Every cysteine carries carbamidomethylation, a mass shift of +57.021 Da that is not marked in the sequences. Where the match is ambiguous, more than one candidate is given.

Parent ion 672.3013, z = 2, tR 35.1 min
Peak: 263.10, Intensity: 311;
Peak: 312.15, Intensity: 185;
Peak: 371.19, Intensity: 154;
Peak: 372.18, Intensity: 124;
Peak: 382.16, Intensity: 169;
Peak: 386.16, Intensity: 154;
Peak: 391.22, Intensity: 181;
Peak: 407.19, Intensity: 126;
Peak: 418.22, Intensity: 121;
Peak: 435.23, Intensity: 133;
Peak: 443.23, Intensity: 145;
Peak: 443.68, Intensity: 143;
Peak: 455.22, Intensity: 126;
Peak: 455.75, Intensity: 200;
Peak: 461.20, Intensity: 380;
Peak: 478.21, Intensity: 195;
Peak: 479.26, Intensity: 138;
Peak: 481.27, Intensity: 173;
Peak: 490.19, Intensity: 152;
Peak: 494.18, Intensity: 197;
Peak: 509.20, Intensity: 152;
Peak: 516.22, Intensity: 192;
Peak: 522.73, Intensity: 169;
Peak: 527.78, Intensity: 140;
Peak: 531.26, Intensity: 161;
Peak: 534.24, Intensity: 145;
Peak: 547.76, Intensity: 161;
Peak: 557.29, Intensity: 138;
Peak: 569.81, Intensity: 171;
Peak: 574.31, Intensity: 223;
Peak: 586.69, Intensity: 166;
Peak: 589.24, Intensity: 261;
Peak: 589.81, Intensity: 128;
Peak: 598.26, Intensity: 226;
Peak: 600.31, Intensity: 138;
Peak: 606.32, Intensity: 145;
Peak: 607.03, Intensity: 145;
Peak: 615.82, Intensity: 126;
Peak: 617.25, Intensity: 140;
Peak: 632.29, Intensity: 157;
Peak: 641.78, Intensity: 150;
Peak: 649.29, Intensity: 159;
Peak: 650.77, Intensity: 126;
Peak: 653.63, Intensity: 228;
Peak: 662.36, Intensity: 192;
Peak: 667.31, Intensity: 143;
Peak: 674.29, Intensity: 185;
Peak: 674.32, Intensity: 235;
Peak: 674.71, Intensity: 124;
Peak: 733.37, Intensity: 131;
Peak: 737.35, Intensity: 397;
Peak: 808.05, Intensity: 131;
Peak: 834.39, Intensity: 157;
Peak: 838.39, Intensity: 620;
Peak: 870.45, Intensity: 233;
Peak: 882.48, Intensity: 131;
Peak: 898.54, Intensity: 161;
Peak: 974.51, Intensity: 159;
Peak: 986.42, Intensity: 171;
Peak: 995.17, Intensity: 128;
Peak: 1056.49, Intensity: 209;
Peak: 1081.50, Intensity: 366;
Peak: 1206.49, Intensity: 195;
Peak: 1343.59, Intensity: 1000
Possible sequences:
  FDGWTANEFEK (0.90)
Elemental formula: C62H82N14O20
Calculated monoisotopic mass: 1342.5830 Da
Precursor mass error: +3.8 ppm
Matched intensity: 25%
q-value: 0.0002
From protein: 2,3,4,5-tetrahydropyridine-2,6-dicarboxylate N-succinyltransferase (dapD, Q576T5)
Residues: 97-107
Taxon: Brucella abortus
Residues whose order the peaks leave open: F1-D2, G3-W4, A6-K11
Peak identities:
prec: 1343.59
y7: 838.39
y6: 737.35
y9: 1081.50
b2: 263.10
b5-18: 589.24
y5-17: 649.29

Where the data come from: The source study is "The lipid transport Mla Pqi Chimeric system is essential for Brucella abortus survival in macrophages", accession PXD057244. The sample derives from Brucella abortus. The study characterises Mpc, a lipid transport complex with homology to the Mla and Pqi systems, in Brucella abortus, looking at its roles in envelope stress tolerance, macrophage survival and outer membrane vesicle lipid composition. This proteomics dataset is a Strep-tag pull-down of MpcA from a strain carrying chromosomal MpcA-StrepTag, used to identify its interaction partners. Recorded for this sample: material: cell lysate; extract: Strep-tag affinity pull-down of MpcA (MagStrep XT beads). Proteolytic enzyme: trypsin. The experiment used timsTOF Pro as its mass spectrometer.